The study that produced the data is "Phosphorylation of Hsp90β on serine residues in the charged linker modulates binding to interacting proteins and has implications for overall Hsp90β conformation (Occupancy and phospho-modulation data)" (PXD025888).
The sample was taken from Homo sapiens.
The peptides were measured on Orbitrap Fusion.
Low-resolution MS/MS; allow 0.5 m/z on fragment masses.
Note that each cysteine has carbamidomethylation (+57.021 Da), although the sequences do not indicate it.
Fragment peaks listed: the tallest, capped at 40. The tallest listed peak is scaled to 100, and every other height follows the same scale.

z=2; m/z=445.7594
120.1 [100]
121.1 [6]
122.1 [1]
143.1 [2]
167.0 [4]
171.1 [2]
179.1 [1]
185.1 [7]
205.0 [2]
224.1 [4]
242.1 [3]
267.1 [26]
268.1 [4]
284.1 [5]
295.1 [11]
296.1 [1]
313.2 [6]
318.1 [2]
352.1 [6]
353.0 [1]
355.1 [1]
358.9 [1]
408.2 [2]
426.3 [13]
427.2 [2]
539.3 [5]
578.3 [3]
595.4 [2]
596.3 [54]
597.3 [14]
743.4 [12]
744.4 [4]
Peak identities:
y6	596.3
a2	267.1
y6 iso1	597.3
y4	426.3
y7	743.4
b2	295.1
y1	185.1
y3	313.2
b3	352.1
y5	539.3
y7 iso1	744.4
y1-H2O	167.0
y2-H2O	224.1
y2	242.1
b5	578.3
y4-H2O	408.2
y4 iso1	427.2
b3 iso1	353.0
Rank 1: FFGLLAGR[+10.0083]
Confidence: 99%
Mods: a heavy SILAC label on R8 | Elemental formula: C37[13C]6H65N7[15N]4O9 | Calculated monoisotopic mass: 889.5049 Da | Precursor error: -0.8 ppm | Backbone bonds with an ion: 7 of 7 | Order taken from the database: none